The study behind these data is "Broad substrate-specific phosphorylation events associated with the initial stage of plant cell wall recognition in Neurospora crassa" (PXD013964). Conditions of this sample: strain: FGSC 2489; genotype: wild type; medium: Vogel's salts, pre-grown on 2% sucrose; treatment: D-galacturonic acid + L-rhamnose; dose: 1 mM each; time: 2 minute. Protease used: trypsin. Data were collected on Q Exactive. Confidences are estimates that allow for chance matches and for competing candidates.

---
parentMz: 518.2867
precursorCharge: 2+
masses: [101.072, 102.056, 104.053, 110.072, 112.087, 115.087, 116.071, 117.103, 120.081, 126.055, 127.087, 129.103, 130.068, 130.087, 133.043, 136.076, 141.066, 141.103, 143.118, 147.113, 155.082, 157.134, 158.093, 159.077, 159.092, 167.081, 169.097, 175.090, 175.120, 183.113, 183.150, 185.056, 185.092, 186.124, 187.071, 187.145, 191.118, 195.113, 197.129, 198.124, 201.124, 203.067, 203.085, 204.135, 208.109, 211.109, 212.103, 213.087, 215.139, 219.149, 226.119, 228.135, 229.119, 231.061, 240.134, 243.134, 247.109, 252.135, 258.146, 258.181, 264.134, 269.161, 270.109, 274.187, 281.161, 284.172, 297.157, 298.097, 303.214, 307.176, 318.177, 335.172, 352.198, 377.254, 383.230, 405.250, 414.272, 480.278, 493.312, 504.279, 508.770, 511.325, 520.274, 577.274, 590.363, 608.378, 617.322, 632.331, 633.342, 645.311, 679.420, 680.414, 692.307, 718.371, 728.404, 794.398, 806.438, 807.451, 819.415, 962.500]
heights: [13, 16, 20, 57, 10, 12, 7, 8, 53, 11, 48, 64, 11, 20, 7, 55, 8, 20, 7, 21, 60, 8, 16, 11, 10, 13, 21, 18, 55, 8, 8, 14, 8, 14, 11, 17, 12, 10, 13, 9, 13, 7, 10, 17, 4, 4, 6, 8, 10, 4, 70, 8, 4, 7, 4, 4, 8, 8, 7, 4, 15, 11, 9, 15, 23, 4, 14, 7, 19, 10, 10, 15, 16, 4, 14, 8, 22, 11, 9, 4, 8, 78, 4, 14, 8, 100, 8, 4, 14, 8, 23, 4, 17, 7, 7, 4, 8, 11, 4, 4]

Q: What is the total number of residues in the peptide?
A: Residue count: 11.

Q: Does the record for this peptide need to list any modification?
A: No, there is none to report.

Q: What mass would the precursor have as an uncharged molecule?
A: Computed: 1034.559 Da. Method: (m/z − 1.00728) × 2.

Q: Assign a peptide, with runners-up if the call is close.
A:
1) GPAMAPPPIGK 0.99

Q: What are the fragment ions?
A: 147.113 y1 | 204.135 y2 | 414.272 y4 | 511.325 y5 | 608.378 y6 | 679.420 y7 | 155.082 b2 | 226.119 b3 | 129.103 y1-H2O | 130.087 y1-NH3 | 186.124 y2-H2O | 208.109 b3-H2O | 127.087 a2 | 198.124 a3 | 405.250 PPPI internal | 104.053 Imm-M

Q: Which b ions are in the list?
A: b2 and b3.

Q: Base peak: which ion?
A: m/z 608.378: y6, the last 6 residues (PPPIGK), charge 1+.

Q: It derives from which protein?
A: choline-phosphate cytidylyltransferase (NCU03880, Q7RXH0), residues 164 to 174.

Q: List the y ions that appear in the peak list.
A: y1, y2, y4, y5, y6 and y7.